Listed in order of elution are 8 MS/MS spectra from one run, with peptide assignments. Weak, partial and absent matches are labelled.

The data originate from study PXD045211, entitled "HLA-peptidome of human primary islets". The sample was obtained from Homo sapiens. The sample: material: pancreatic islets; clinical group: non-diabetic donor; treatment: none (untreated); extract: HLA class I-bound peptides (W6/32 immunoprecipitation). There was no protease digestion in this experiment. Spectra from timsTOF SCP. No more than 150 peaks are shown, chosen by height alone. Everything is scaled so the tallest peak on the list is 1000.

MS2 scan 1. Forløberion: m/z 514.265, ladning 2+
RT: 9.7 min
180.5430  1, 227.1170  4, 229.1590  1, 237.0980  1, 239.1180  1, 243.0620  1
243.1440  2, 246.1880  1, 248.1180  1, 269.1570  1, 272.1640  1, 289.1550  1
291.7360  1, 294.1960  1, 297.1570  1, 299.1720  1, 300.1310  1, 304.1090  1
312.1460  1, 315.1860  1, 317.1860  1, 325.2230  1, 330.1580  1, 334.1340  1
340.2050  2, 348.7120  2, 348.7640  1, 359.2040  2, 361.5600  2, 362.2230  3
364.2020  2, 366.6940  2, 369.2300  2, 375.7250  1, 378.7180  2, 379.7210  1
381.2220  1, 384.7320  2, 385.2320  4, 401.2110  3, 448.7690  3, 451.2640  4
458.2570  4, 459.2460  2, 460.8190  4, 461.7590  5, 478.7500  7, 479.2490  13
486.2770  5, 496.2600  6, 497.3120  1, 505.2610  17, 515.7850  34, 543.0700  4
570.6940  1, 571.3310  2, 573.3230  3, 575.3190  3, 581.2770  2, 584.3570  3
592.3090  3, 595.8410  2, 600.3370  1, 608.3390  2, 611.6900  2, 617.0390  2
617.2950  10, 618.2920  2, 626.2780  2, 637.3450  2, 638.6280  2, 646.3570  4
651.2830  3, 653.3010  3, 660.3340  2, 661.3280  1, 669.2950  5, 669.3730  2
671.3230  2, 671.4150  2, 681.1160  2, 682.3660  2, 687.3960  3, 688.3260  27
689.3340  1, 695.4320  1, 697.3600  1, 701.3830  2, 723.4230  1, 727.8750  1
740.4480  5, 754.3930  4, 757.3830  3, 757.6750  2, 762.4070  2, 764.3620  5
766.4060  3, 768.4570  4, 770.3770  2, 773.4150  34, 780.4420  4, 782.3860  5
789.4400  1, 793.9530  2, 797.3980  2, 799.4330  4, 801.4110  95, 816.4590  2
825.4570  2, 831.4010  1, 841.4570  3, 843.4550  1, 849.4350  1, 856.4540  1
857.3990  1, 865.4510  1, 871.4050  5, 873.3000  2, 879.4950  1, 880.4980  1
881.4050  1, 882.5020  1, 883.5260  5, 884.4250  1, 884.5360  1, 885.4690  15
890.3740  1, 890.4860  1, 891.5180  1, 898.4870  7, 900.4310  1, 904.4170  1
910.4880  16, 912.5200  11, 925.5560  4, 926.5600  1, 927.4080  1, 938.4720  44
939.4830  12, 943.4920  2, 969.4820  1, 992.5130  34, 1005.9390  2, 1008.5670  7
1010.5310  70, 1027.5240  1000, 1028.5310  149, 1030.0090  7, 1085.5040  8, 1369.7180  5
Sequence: RTTEEALHA
Estimated probability: 90%
Close rivals: none close
Peak assignments:
y2 227.1170
y3 340.2050
y6 669.2950
y7 770.3770
y8 871.4050
b3 359.2040
b5 617.2950
b6 688.3260
b7 801.4110
b7^2 401.2110
b8 938.4720
b5-H2O^2 300.1310
b6-NH3 671.3230
a6 660.3340
a7 773.4150
parent-H2O^2 505.2610
parent 1027.5240
b5+i 618.2920
a6+i 661.3280
b6+i 689.3340
b8+i 939.4830
parent+i 1028.5310

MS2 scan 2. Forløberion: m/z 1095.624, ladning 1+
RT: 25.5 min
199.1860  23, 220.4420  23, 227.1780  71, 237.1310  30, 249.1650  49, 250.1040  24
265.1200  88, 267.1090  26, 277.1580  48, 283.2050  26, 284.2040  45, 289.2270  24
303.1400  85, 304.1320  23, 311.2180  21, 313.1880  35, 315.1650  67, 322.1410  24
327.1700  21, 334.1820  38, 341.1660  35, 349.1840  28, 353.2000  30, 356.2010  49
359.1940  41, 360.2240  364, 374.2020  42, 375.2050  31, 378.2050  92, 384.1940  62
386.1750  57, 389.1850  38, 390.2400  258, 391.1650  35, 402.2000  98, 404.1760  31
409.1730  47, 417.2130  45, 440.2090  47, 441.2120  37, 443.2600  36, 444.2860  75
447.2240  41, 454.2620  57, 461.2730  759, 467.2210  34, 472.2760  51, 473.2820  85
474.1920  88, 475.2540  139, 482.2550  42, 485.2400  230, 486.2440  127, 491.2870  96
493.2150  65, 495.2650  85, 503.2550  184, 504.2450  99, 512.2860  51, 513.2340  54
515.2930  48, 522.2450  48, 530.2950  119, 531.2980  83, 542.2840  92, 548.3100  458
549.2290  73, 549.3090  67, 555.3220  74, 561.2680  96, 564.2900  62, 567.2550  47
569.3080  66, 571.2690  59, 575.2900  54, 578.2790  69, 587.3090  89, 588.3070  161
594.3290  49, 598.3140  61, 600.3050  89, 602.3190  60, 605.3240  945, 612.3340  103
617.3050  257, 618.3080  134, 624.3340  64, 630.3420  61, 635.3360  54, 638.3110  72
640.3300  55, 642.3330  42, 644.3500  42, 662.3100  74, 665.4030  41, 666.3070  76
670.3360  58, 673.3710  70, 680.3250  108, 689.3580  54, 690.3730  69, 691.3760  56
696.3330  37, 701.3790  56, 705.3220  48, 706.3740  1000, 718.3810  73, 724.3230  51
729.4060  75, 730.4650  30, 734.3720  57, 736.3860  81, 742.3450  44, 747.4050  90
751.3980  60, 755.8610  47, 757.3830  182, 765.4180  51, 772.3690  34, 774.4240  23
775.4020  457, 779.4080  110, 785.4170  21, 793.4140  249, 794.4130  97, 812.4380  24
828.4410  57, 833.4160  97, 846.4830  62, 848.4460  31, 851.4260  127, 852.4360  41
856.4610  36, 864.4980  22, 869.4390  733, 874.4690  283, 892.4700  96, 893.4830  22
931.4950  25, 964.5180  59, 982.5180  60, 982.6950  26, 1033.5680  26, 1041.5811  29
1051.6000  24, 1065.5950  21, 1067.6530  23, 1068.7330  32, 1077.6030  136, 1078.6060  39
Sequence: ILYTGSTGVGK
Estimated probability: 99%
Close rivals: none close
Peak assignments:
y4 360.2240
y5 461.2730
y7 605.3240
y8 706.3740
y9 869.4390
y10 982.5180
b2 227.1780
b3 390.2400
b4 491.2870
b5 548.3100
b6 635.3360
b7 736.3860
b8 793.4140
b9 892.4700
y5-H2O 443.2600
y7-H2O 587.3090
y7-NH3 588.3070
y8-NH3 689.3580
y9-H2O 851.4260
y10-H2O 964.5180
b5-H2O 530.2950
b7-H2O 718.3810
b8-H2O 775.4020
b9-H2O 874.4690
b10-H2O 931.4950
a8 765.4180
parent-H2O 1077.6030
internal LY-CO 249.1650
internal YT 265.1200
internal LY 277.1580
internal YTG-H2O 304.1320
internal TGVG 315.1650
internal YTG 322.1410
internal LYT 378.2050
internal YTGS 409.1730
b5-H2O+i 531.2980
b5+i 549.3090
b8+i 794.4130
y9-H2O+i 852.4360
b9+i 893.4830
parent-H2O+i 1078.6060

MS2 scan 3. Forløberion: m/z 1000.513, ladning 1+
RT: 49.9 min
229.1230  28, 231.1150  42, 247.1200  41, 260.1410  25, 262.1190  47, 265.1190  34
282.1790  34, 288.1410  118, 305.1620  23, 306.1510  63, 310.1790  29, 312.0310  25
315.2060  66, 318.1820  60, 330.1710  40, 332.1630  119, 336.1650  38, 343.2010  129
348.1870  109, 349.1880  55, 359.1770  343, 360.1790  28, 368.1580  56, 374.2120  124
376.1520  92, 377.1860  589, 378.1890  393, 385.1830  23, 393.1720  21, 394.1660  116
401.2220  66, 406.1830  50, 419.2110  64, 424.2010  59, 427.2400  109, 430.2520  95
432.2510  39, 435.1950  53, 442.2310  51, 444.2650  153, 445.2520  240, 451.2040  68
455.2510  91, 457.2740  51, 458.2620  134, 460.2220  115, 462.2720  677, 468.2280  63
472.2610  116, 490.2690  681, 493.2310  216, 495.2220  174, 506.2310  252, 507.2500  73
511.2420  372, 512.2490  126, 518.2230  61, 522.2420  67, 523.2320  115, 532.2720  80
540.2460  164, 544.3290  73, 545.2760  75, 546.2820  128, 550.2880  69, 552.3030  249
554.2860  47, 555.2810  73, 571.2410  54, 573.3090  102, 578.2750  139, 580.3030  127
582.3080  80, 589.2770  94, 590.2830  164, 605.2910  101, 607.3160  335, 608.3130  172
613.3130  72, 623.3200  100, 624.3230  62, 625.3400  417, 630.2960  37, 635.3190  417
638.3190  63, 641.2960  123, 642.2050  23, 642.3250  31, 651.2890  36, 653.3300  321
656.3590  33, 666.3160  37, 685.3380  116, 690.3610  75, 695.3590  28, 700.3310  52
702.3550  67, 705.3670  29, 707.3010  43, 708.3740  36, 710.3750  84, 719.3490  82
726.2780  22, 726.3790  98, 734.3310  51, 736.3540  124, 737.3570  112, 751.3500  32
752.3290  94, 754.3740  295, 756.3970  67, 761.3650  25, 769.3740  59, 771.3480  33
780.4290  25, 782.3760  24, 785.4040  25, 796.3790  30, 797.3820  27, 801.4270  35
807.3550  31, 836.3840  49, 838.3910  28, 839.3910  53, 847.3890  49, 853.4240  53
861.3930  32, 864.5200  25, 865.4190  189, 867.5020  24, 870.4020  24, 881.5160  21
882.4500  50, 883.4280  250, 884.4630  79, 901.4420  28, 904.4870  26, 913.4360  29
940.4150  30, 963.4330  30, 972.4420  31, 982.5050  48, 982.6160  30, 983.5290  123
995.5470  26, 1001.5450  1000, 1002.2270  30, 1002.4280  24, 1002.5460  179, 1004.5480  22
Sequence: FGTAIYTEV
Estimated probability: 99%
Close rivals: none close
Peak assignments:
y2 247.1200
y3 348.1870
y4 511.2420
y6 695.3590
y8 853.4240
b3 306.1510
b4 377.1860
b5 490.2690
b6 653.3300
b7 754.3740
b8 883.4280
y2-H2O 229.1230
y3-H2O 330.1710
y4-H2O 493.2310
b4-H2O 359.1770
b5-H2O 472.2610
b6-H2O 635.3190
b7-H2O 736.3540
b8-H2O 865.4190
a4 349.1880
a5 462.2720
a6 625.3400
a7 726.3790
parent-H2O 982.5050
internal GTAI 343.2010
internal YTE-H2O 376.1520
internal YTE 394.1660
internal IYTE 507.2500
b4-H2O+i 360.1790
y4+i 512.2490
b7-H2O+i 737.3570

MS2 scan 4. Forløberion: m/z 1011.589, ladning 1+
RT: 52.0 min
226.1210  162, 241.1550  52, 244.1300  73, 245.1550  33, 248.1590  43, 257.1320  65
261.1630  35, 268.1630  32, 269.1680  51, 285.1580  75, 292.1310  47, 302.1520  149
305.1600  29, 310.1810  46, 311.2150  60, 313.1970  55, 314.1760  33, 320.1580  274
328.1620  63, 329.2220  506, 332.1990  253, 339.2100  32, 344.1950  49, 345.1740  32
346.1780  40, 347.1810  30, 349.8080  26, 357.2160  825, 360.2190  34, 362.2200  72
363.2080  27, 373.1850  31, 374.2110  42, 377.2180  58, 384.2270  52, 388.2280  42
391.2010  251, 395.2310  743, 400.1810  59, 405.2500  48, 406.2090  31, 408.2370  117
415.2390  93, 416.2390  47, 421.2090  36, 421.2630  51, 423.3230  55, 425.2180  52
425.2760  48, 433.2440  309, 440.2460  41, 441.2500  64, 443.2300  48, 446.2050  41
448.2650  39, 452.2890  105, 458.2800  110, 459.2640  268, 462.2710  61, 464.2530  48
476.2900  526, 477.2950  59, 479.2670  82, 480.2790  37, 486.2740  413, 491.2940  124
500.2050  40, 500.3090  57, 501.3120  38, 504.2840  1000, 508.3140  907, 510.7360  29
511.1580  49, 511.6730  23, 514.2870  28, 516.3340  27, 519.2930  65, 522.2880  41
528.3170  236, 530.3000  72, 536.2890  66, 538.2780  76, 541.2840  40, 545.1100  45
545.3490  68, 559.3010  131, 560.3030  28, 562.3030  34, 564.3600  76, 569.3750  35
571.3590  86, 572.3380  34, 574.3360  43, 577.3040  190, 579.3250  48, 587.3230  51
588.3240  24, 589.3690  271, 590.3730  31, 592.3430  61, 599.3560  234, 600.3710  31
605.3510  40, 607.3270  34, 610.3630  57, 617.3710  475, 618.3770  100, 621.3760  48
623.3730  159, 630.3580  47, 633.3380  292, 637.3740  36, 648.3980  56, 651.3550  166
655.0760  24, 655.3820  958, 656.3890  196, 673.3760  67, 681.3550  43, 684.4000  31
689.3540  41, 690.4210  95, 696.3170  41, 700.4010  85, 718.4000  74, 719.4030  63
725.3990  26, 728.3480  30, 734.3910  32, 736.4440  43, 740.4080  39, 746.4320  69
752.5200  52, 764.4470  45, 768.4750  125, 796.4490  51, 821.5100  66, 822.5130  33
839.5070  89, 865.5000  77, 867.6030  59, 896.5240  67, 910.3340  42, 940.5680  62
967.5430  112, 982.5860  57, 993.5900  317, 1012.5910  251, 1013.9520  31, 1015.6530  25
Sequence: ATAIFLFTK
Estimated probability: 99%
Close rivals: none close
Peak assignments:
y2 248.1590
y3 395.2310
y4 508.3140
y5 655.3820
y6 768.4750
y7 839.5070
y8 940.5680
b3 244.1300
b4 357.2160
b5 504.2840
b6 617.3710
b7 764.4470
b8 865.5000
y3-H2O 377.2180
y4-NH3 491.2940
y5-H2O 637.3740
y7-H2O 821.5100
b4-H2O 339.2100
b5-H2O 486.2740
b6-H2O 599.3560
b7-H2O 746.4320
a4 329.2220
a5 476.2900
a6 589.3690
a7 736.4440
parent-H2O 993.5900
internal IF 261.1630
internal AIF 332.1990
internal FLF 408.2370
internal TAIF 433.2440
a5+i 477.2950
a6+i 590.3730
b6+i 618.3770
y5+i 656.3890
y7-H2O+i 822.5130

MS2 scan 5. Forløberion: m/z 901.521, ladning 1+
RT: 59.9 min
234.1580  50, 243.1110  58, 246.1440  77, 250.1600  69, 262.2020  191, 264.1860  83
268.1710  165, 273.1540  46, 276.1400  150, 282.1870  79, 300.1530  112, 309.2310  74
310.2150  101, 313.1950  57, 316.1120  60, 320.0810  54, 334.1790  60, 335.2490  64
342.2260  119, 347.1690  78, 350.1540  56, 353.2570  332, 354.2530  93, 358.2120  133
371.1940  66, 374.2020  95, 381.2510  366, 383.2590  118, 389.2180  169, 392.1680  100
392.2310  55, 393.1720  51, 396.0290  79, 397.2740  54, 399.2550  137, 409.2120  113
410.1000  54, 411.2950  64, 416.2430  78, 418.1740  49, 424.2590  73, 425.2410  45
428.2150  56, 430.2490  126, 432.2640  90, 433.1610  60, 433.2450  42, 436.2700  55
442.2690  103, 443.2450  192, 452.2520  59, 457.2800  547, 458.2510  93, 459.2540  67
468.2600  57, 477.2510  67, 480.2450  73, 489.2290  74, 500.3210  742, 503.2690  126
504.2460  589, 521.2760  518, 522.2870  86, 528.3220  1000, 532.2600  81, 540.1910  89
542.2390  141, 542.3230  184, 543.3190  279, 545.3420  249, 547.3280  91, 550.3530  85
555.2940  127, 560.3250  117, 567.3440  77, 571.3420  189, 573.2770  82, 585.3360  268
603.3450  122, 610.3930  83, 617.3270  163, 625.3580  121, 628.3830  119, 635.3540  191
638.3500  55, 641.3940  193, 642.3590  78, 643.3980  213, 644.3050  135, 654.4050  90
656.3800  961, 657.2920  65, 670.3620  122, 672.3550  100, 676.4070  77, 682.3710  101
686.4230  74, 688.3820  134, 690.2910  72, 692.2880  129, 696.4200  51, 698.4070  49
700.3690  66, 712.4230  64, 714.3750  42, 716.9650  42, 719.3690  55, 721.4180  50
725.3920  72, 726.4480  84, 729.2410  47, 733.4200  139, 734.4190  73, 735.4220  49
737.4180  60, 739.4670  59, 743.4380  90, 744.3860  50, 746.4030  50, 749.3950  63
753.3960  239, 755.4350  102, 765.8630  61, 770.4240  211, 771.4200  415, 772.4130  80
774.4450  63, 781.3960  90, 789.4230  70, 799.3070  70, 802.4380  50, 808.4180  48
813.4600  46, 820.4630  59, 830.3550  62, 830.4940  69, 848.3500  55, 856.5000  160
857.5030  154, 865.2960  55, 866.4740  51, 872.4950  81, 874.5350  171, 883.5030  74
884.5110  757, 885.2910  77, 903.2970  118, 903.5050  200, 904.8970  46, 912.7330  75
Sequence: LVPAFQNL
Estimated probability: 45%
Close rivals: APVLFQNL (45%)
Another sequence also explains some of the peaks.
Peak assignments (first sequence):
y2 246.1440
y3 374.2020
y4 521.2760
b3 310.2150
b4 381.2510
b5 528.3220
b6 656.3800
b7 770.4240
y4-H2O 503.2690
y4-NH3 504.2460
b7-NH3 753.3960
a4 353.2570
a5 500.3210
a6 628.3830
parent-H2O 883.5030
internal VPA 268.1710
internal AFQ 347.1690
y4+i 522.2870

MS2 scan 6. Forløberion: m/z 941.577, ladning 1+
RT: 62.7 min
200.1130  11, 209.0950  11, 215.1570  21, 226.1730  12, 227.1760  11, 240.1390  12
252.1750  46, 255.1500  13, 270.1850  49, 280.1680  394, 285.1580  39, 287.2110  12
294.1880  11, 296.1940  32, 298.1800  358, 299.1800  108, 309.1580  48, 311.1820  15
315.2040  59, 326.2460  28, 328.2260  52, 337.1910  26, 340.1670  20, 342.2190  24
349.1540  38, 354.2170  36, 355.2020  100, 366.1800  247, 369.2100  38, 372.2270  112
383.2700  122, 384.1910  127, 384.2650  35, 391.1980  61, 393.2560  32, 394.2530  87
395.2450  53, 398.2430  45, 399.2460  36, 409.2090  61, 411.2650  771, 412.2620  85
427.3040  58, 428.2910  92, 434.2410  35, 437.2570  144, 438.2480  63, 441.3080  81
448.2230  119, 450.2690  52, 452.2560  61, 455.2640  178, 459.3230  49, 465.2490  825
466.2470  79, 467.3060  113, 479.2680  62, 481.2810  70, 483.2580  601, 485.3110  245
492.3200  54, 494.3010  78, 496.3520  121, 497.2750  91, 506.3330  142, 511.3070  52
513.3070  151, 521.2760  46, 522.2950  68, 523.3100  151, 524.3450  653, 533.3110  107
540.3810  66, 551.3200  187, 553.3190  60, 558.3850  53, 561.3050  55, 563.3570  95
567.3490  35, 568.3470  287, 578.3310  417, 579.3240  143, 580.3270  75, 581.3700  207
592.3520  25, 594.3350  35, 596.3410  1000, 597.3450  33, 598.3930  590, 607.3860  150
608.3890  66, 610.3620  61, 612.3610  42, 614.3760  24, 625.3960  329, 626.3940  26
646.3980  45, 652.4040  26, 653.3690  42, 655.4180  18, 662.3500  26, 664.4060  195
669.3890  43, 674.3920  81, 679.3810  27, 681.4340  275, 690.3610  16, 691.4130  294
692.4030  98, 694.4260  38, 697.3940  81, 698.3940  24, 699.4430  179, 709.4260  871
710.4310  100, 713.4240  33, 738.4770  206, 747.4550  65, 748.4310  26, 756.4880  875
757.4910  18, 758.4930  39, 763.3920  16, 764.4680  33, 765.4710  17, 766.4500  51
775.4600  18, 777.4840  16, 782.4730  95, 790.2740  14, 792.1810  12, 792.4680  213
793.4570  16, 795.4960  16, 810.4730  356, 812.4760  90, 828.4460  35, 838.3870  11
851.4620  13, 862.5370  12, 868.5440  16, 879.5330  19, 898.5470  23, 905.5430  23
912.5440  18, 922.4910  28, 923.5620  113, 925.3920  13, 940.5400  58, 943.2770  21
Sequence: GQPTVLLTL
Estimated probability: 99%
Close rivals: none close
Peak assignments:
y4 459.3230
y5 558.3850
y7 756.4880
b4 384.1910
b5 483.2580
b6 596.3410
b7 709.4260
b8 810.4730
y3-H2O 328.2260
y4-H2O 441.3080
y5-H2O 540.3810
y7-H2O 738.4770
b4-H2O 366.1800
b5-H2O 465.2490
b6-H2O 578.3310
b7-H2O 691.4130
b7-NH3 692.4030
b8-H2O 792.4680
a5 455.2640
a6 568.3470
a7 681.4340
a8 782.4730
parent-H2O 923.5620
internal LL 227.1760
internal PTV-H2O 280.1680
internal PTV 298.1800
internal VLL 326.2460
internal PTVL 411.2650
internal PTVLL 524.3450
internal PTVLLT 625.3960
internal PTV+i 299.1800
internal PTVL+i 412.2620
b5-H2O+i 466.2470
b6+i 597.3450
internal PTVLLT+i 626.3940
b7+i 710.4310
y7+i 757.4910

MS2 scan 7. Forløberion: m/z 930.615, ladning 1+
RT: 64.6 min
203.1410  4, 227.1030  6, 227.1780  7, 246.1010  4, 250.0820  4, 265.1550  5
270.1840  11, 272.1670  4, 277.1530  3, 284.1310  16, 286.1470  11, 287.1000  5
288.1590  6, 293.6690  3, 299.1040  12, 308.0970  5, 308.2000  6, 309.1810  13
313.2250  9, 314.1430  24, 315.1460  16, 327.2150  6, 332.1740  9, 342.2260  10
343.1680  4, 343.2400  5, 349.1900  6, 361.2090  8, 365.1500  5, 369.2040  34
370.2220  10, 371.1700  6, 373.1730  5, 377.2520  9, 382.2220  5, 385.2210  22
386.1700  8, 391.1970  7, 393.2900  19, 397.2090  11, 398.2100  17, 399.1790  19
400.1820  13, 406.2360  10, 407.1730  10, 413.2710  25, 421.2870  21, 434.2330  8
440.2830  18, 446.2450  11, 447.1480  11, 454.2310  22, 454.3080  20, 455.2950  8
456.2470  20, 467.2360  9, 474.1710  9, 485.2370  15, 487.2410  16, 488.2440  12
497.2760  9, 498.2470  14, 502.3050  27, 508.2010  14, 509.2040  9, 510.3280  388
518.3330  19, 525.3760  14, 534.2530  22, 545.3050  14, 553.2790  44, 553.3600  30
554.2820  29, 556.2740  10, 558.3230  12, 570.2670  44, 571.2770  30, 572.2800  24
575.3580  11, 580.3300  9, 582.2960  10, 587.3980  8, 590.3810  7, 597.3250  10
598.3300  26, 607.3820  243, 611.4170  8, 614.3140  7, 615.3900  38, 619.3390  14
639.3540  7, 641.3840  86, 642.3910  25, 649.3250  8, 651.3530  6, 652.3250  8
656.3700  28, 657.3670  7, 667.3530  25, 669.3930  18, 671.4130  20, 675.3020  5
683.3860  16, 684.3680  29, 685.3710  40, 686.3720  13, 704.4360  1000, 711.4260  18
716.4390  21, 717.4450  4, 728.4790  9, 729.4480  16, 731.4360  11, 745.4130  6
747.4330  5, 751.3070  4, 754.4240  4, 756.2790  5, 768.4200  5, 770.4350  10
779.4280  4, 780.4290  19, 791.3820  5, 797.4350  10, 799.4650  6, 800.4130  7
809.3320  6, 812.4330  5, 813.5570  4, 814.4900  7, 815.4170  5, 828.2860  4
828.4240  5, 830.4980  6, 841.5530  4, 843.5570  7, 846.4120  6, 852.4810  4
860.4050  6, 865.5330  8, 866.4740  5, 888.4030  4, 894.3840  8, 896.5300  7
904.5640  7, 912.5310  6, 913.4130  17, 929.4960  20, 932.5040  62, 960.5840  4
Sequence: LLPPPPLLA
Estimated probability: 98%
Close rivals: none close
Peak assignments:
y2 203.1410
y4 413.2710
y5 510.3280
y6 607.3820
y7 704.4360
b2 227.1780
b4 421.2870
b5 518.3330
b6 615.3900
b7 728.4790
b8 841.5530
a4 393.2900
a6 587.3980
a8 813.5570
internal LPP 308.2000
internal PPPPL 502.3050

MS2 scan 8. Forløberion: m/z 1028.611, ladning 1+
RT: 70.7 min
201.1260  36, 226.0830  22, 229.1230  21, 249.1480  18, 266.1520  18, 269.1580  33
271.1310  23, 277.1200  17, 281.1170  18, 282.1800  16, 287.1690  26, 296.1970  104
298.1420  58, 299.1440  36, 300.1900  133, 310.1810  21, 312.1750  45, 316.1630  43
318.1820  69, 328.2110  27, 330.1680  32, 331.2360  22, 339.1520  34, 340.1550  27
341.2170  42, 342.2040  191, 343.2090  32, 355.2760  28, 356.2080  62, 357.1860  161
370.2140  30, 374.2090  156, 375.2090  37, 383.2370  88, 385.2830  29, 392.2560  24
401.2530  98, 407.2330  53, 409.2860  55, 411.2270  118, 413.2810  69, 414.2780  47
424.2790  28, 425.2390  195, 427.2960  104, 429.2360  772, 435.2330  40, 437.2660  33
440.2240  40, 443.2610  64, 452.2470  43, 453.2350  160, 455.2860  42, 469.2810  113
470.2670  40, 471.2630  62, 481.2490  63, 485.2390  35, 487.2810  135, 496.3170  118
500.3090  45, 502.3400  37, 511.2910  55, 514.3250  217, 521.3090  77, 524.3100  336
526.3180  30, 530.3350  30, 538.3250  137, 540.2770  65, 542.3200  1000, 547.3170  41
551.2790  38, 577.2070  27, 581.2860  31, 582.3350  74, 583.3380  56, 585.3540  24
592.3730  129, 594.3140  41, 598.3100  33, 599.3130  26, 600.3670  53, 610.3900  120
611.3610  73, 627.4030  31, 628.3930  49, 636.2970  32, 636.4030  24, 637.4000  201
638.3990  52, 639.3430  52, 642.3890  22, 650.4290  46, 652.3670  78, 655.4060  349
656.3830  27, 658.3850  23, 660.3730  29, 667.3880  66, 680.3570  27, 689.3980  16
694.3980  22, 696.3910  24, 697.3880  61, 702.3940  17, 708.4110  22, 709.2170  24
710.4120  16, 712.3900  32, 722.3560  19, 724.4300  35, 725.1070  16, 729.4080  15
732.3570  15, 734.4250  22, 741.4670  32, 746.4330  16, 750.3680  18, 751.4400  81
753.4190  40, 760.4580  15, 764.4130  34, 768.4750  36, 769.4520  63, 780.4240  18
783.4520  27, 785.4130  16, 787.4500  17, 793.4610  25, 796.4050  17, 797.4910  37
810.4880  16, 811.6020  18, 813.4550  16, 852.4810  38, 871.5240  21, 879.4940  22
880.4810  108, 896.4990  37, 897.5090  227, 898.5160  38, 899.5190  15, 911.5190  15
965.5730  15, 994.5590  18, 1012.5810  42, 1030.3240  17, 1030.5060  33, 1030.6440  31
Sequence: SLVELLNQI
Estimated probability: 99%
Close rivals: none close
Peak assignments:
y3 374.2090
y4 487.2810
y5 600.3670
y6 729.4080
b2 201.1260
b3 300.1900
b4 429.2360
b5 542.3200
b6 655.4060
b7 769.4520
b8 897.5090
y4-H2O 469.2810
y4-NH3 470.2670
y6-NH3 712.3900
y7-H2O 810.4880
b4-H2O 411.2270
b5-H2O 524.3100
b6-H2O 637.4000
b7-H2O 751.4400
b8-H2O 879.4940
b8-NH3 880.4810
a5 514.3250
a6 627.4030
internal VE 229.1230
internal LLN 341.2170
internal LVE 342.2040
internal LVEL 455.2860
internal LVE+i 343.2090
y3+i 375.2090
b6-H2O+i 638.3990
b8+i 898.5160
b8+2i 899.5190